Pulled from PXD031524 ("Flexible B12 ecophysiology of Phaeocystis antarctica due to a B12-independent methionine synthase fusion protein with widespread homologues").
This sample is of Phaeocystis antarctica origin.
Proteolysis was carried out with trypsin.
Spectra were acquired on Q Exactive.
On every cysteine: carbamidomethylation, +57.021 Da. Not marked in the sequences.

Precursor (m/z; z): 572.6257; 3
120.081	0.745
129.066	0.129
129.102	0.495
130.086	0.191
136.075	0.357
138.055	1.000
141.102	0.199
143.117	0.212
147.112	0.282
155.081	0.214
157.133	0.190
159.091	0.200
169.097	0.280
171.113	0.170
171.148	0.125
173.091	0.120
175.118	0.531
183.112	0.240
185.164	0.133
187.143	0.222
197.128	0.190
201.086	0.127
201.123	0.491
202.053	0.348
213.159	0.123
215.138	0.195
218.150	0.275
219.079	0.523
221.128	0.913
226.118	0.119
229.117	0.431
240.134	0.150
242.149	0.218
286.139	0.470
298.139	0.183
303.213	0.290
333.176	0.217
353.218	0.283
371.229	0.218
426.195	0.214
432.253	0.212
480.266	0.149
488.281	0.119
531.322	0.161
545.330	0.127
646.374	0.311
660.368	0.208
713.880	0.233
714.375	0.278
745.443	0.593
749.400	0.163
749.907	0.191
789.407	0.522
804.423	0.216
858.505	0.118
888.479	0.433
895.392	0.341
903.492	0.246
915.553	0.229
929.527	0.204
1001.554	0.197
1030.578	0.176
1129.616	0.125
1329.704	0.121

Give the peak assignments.
y1 (175.118) | y2 (303.213) | y3 (432.253) | y4 (531.322) | y5 (660.368) | y6 (789.407) | y7 (888.479) | y8 (1001.554) | y9 (1129.616) | y11 (1329.704) | y12(2+) (713.880) | y13(2+) (749.400) | b2 (219.079) | b2-CH4SO (155.081) | b3-CH4SO (226.118) | internal APA (240.134) | internal PAE (298.139) | internal PAEQ (426.195) | y12(2+) 13C (714.375) | y13(2+) 13C (749.907)

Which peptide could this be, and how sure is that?
AM[Oxidation]APAEQLVEEVEKR
Match confidence: 99%
Lower-ranked matches: none in contention

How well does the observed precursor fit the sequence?
m/z calculated: 572.6259. Resulting error: -0.4 ppm.

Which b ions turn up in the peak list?
b2.

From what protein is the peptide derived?
Clathrin heavy chain (PANT1444_LOCUS15705, A0A7S0HVD5), residues 157 to 171.

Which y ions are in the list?
y1, y2, y3, y4, y5, y6, y7, y8, y9, y11, y12 and y13.